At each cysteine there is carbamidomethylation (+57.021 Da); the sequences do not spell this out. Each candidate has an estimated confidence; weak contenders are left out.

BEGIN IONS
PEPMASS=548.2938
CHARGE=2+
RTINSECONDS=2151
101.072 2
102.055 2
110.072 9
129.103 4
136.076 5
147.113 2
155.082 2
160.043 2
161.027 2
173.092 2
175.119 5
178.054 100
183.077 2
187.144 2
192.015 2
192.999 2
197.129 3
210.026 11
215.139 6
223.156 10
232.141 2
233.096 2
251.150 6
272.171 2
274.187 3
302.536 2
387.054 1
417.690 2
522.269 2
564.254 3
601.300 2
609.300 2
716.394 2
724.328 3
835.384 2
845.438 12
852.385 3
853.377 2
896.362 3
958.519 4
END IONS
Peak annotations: y7 (845.438), a2 (223.156), imm H (110.072), b2 (251.150), y1 (175.119), y8 (958.519), y2 (274.187), y6 (716.394), imm E (102.055)
Sequence: HIEEALEVR
Est. probability: 0.99
PTMs: none
Error: +0.9 ppm
Intensity explained: 23%
Backbone bonds with an ion: 5 of 8
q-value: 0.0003
Neutral mass: 1094.573 Da
Order not shown by the fragments: E4-E7

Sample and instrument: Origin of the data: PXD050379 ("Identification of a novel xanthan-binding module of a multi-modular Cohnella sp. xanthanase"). The sample analysed here came from Cohnella sp. Sample conditions: strain: 56 VKM B-36720; genome: JAZDQE000000000; material: culture supernatant (secretome); extract: in-gel tryptic digest. Proteolysis was carried out with trypsin. The peptide ions were fragmented by HCD; the mass spectrometer was Q Exactive HF.